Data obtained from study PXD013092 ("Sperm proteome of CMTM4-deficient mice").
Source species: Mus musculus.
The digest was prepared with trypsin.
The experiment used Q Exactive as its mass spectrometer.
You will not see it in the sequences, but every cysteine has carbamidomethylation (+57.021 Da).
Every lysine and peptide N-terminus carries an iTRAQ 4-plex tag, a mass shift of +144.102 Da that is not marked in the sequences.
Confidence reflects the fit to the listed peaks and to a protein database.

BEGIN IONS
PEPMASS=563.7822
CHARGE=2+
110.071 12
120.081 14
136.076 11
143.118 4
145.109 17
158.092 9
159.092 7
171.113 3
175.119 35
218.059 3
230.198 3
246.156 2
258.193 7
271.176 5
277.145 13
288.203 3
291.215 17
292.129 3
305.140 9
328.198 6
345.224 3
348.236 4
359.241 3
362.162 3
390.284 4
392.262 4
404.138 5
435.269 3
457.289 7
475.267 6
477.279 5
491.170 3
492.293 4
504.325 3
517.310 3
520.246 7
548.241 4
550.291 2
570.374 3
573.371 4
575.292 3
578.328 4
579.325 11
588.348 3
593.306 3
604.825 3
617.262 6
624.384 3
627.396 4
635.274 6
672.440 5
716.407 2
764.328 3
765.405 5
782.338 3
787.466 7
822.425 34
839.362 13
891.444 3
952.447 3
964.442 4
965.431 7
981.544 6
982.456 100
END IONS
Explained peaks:
- 175.119: y1
- 288.203: y2
- 345.224: y3
- 492.293: y4
- 579.325: y5
- 765.405: y6
- 822.425: y7
- 305.140: b1
- 362.162: b2
- 548.241: b3
- 635.274: b4
- 782.338: b5
- 839.362: b6
- 952.447: b7
- 158.092: y1-17
- 271.176: y2-17
- 328.198: y3-17
- 475.267: y4-17
- 617.262: b4-18
- 764.328: b5-18
- 277.145: a1
- 520.246: a3
- 143.118: int(GI-28)
- 171.113: int(GI)
- 292.129: int(SFG)
- 120.081: imm F
- 159.092: imm W
- 145.109: whole tag
Match: CGWSFGIR
ID confidence: confident, 99%
Mods: only the fixed ones
Formula: C48[13C]3H75N14[15N]O12S
Error: -1.1 ppm
Matched intensity: 48%
Bonds covered: 7 of 7
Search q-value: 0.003
From protein: Ciliary microtubule associated protein 1B (Cimap1b, A0A5F8MPV5)
Location: 232-239
Taxon: Mus musculus
Precursor neutral mass: 1125.550 Da
Residues whose order the peaks leave open: none